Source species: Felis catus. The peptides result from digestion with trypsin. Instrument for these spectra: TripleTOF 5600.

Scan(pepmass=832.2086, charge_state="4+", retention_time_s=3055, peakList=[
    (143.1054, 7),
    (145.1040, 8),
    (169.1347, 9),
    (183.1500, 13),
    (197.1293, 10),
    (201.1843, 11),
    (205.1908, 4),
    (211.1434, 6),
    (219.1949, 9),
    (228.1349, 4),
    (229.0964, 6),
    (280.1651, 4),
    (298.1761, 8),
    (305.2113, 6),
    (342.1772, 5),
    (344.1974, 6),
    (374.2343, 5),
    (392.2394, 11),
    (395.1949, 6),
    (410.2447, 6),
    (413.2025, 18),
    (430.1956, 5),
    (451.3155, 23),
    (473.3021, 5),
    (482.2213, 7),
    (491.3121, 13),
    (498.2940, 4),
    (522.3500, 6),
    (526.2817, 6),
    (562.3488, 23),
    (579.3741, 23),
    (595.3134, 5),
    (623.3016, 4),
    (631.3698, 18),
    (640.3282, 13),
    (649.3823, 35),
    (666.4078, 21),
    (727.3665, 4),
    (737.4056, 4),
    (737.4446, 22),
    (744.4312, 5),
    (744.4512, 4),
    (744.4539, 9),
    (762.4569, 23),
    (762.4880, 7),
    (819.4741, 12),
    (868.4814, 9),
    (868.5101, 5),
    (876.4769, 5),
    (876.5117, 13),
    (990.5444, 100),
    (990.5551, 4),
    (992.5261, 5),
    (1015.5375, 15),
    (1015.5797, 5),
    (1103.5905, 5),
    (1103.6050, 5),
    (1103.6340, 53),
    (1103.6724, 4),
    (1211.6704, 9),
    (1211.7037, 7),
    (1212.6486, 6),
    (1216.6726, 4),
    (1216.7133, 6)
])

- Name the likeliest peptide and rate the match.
  [iTRAQ8plex]-SVASIGGNIITASPISDLNPVFMASGAK[iTRAQ8plex]
Confidence: 0.99

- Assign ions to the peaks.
  y1 (451.3155); y2 (522.3500); y3 (579.3741); y4 (666.4078); y5 (737.4446); y6 (868.4814); y7 (1015.5375); y9 (1211.6704); b1 (392.2394); b2 (491.3121); b3 (562.3488); b4 (649.3823); b5 (762.4569); b6 (819.4741); b7 (876.5117); b8 (990.5551); b9 (1103.6340); b10 (1216.7133); y19-NH3(2+) (1103.5905); y21-H2O(2+) (1216.6726); b2-H2O (473.3021); b4-H2O (631.3698); b5-H2O (744.4539); PV-CO internal (169.1347); PI-CO internal (183.1500); PV internal (197.1293); PI internal (211.1434); NI internal (228.1349); SPI-H2O internal (280.1651); SPI internal (298.1761); IGGN internal (342.1772); PVF internal (344.1974); PISD internal (413.2025); PISDL internal (526.2817); PISDLN internal (640.3282); tag ion (305.2113)

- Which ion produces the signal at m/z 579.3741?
  The ion at m/z 579.3741 is y3, corresponding to the last 3 residues (GAK), charge 1+.